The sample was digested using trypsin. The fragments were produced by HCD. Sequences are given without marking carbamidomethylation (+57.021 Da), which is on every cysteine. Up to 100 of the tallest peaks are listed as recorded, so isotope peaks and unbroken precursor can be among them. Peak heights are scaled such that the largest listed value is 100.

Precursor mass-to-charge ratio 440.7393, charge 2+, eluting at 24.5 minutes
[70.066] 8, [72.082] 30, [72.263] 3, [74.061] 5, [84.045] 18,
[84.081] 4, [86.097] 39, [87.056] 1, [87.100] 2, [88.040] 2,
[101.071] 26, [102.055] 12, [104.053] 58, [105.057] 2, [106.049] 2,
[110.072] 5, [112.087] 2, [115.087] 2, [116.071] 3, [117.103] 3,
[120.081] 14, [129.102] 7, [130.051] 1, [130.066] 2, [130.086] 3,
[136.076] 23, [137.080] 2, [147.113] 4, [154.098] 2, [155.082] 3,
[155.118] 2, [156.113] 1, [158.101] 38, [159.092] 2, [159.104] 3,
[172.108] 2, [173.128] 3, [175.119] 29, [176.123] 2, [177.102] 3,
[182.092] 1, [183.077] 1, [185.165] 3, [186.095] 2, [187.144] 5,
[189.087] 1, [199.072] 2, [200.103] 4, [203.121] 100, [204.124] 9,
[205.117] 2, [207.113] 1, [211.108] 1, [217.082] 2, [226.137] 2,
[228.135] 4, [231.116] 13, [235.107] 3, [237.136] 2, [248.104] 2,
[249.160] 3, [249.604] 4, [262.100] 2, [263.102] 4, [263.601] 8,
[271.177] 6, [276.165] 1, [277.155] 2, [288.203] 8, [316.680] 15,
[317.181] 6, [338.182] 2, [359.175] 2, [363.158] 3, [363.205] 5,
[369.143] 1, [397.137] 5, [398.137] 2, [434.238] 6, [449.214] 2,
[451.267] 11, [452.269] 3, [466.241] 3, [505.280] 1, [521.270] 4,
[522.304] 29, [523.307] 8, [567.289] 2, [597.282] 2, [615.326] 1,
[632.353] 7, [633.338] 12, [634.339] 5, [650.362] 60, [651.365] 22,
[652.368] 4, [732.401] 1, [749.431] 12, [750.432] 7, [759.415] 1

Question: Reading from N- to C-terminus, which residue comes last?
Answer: Arginine, written R.

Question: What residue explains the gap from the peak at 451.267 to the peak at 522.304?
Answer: Between the peaks lies a gap of 71.037, matching alanine (A), for which the residue mass is 71.037.

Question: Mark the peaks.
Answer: [(175.119, "y1 +R"), (288.203, "y2 +L"), (451.267, "y3 +Y"), (522.304, "y4 +A"), (650.362, "y5 +Q"), (749.431, "y6 +V"), (231.116, "b2 +MV"), (359.175, "b3 +Q"), (271.177, "y2-NH3"), (434.238, "y3-NH3"), (505.280, "y4-NH3"), (633.338, "y5-NH3"), (732.401, "y6-NH3"), (203.121, "a2"), (172.108, "internal QA-CO"), (200.103, "internal QA"), (207.113, "internal AY-CO"), (228.135, "internal VQ"), (235.107, "internal AY"), (249.160, "internal YL-CO"), (277.155, "internal YL"), (72.082, "imm(V)"), (84.045, "imm(Q-NH3)"), (86.097, "imm(L/I)"), (101.071, "imm(Q)"), (104.053, "imm(M)"), (112.087, "imm(R-NH3)"), (136.076, "imm(Y)"), (87.100, "imm(L/I) isotope"), (105.057, "imm(M) isotope"), (137.080, "imm(Y) isotope"), (176.123, "y1 isotope"), (204.124, "a2 isotope"), (452.269, "y3 isotope"), (523.307, "y4 isotope"), (634.339, "y5-NH3 isotope"), (651.365, "y5 isotope"), (652.368, "y5 2nd isotope"), (750.432, "y6 isotope")]

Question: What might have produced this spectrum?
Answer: MVQAYLR [0.99]

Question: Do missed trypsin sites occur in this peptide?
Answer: No missed sites.